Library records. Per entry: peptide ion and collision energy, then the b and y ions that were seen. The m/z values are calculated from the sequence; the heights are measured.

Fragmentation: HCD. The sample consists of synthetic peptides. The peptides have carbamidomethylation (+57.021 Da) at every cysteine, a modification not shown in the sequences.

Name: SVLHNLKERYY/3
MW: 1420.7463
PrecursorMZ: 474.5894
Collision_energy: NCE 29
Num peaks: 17
182.081 50 y1
187.108 440 b2
300.192 10 b3
345.145 10 y2
379.695 20 y5 2+
436.237 10 y6 2+
437.251 10 b4
493.259 90 y7 2+
501.246 30 y3
551.294 20 b5
561.788 490 y8 2+
618.330 999 y9 2+
630.288 80 y4
667.864 50 y10 2+
758.383 50 y5
871.467 50 y6
985.510 130 y7

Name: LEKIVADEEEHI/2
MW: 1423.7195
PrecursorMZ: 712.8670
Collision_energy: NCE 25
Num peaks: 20
243.134 170 b2
269.161 220 y2
371.229 320 b3
398.203 90 y3
484.313 679 b4
527.246 60 y4
583.381 350 b5
591.804 999 y10 2+
647.320 440 b11 2+
654.419 100 b6
656.325 410 y11 2+
769.445 60 b7
771.316 220 y6
842.353 659 y7
898.488 30 b8
941.421 999 y8
1027.531 40 b9
1054.505 559 y9
1156.573 90 b10
1182.600 130 y10

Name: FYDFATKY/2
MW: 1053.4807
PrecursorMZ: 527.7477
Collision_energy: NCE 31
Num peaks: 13
182.081 360 y1
310.176 609 y2
311.139 380 b2
315.168 20 y5 2+
411.224 370 y3
426.166 460 b3
454.213 20 y7 2+
482.261 270 y4
573.234 10 b4
629.329 360 y5
644.271 20 b5
744.356 999 y6
907.420 350 y7

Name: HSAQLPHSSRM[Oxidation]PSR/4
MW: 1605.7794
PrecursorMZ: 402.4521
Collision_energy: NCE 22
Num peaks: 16
212.601 42 b4 2+
225.098 104 b2
357.510 395 y9 3+
359.204 62 y3
386.198 125 b7 2+
395.205 62 y10 3+
418.706 229 y7 2+
424.194 395 b4
437.891 42 y11 3+
461.570 146 y12 3+
487.235 291 y8 2+
490.581 395 y13 3+
535.762 999 y9 2+
537.278 250 b5
592.304 104 y10 2+
656.333 83 y11 2+

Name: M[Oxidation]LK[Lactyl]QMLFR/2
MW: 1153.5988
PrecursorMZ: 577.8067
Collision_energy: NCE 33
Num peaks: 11
175.119 254 y1
261.127 60 b2
322.187 250 y2
435.271 229 y3
447.747 64 y6 2+
461.243 220 b3
566.312 376 y4
589.301 18 b4
694.370 836 y5
894.487 999 y6
1007.571 198 y7

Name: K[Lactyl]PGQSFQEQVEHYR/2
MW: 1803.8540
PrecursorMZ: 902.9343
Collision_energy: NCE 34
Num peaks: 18
175.119 665 y1
298.176 293 b2
338.182 460 y2
355.198 452 b3
475.241 597 y3
483.256 245 b4
604.284 677 y4
703.352 338 y5
802.876 608 y13 2+
831.411 559 y6
845.415 138 b7
960.453 698 y7
1088.512 678 y8
1235.580 692 y9
1322.612 999 y10
1450.671 186 y11
1507.692 839 y12
1604.745 238 y13

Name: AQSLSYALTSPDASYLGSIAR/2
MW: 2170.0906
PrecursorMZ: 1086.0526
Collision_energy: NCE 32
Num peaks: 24
175.119 90 y1
200.103 200 b2
246.156 50 y2
287.135 190 b3
359.240 20 y3
400.219 30 b4
446.272 40 y4
487.251 20 b5
503.294 120 y5
616.378 60 y6
650.314 20 b6
721.352 60 b7
779.441 50 y7
866.473 90 y8
937.510 450 y9
1052.537 50 y10
1149.590 999 y11
1236.622 749 y12
1337.670 939 y13
1450.754 559 y14
1521.791 460 y15
1684.854 190 y16
1771.886 160 y17
1884.970 20 y18